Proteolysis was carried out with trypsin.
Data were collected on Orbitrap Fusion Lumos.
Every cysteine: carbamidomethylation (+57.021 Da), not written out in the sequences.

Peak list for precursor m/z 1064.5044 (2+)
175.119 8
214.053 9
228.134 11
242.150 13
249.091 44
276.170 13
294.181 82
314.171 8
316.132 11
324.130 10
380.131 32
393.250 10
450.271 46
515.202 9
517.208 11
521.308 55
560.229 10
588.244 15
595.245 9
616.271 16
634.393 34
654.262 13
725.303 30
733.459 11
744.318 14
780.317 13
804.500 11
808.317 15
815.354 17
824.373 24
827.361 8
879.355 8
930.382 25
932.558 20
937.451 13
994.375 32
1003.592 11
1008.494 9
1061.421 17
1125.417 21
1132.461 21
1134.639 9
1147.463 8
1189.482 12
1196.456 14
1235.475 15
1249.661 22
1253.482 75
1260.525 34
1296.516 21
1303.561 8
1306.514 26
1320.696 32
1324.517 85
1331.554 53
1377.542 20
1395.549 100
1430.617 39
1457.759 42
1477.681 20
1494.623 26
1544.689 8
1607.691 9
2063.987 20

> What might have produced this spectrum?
{"TM[Oxidation]MYQHADMAGAAVIAGVFK": 0.95}

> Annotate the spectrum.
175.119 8 none
214.053 9 none
228.134 11 int AGV
242.150 13 int AAV
249.091 44 b(2)
276.170 13 y(2)-H2O
294.181 82 y(2)
314.171 8 none
316.132 11 b(3)-CH4SO
324.130 10 int HAD
380.131 32 b(3)
393.250 10 y(3)
450.271 46 y(4)
515.202 9 none
517.208 11 none
521.308 55 y(5)
560.229 10 int MYQH
588.244 15 none
595.245 9 none
616.271 16 none
634.393 34 y(6)
654.262 13 none
725.303 30 none
733.459 11 y(7)
744.318 14 b(6)-CH4SO
780.317 13 a(6)
804.500 11 y(8)
808.317 15 b(6)
815.354 17 b(7)-CH4SO
824.373 24 none
827.361 8 none
879.355 8 b(7)
930.382 25 b(8)-CH4SO
932.558 20 y(10)
937.451 13 none
994.375 32 b(8)
1003.592 11 y(11)
1008.494 9 none
1061.421 17 b(9)-CH4SO
1125.417 21 b(9)
1132.461 21 b(10)-CH4SO
1134.639 9 y(12)
1147.463 8 none
1189.482 12 b(11)-CH4SO
1196.456 14 b(10)
1235.475 15 b(11)-H2O
1249.661 22 y(13)
1253.482 75 b(11)
1260.525 34 none
1296.516 21 a(12)
1303.561 8 none
1306.514 26 b(12)-H2O
1320.696 32 y(14)
1324.517 85 b(12)
1331.554 53 b(13)-CH4SO
1377.542 20 b(13)-H2O
1395.549 100 b(13)
1430.617 39 b(14)-CH4SO
1457.759 42 y(15)
1477.681 20 none
1494.623 26 b(14)
1544.689 8 none
1607.691 9 b(15)
2063.987 20 none

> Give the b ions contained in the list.
b2, b3, b6, b7, b8, b9, b10, b11, b12, b13, b14 and b15.